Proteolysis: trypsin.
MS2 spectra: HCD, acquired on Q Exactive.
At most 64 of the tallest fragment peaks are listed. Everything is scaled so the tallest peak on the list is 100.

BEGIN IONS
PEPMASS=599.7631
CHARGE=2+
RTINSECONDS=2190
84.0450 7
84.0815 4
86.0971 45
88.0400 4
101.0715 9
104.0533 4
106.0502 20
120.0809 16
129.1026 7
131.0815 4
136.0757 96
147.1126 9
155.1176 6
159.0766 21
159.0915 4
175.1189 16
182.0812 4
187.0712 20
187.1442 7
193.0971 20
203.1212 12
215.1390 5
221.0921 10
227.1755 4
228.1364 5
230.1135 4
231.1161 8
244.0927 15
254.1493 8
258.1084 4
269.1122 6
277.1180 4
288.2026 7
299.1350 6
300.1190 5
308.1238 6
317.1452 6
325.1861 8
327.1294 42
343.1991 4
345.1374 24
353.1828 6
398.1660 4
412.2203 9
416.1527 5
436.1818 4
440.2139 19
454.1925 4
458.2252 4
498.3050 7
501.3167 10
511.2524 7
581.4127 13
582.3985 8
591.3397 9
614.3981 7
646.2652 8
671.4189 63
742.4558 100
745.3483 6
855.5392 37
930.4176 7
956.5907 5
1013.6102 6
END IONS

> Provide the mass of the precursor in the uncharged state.
Result 1197.512 Da; calc: (m/z − 1.00728) × 2.

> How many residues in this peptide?
Peptide length = 10 residues.

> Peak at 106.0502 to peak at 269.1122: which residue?
The distance between the peaks is 163.0620, which fits the residue mass of tyrosine (Y), 163.0633.

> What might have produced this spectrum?
1) VMNWDVQGYS (confidence 98%)

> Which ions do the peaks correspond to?
84.05 is imm(Q-NH3); 88.04 is y1-H2O; 101.07 is imm(Q); 104.05 is imm(M); 106.05 is y1; 136.08 is imm(Y); 159.09 is imm(W); 203.12 is a2; 231.12 is b2; 269.11 is y2; 308.12 is y3-H2O; 436.18 is y4-H2O; 454.19 is y4; 646.27 is b5; 745.35 is b6; 930.42 is b8

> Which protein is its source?
MARVEL domain-containing protein 2 (MARVELD2, Q8N4S9), residues 549 to 558.

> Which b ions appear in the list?
b2, b5, b6 and b8.

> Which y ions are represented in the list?
y1, y2 and y4.

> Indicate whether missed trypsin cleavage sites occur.
Count: 0.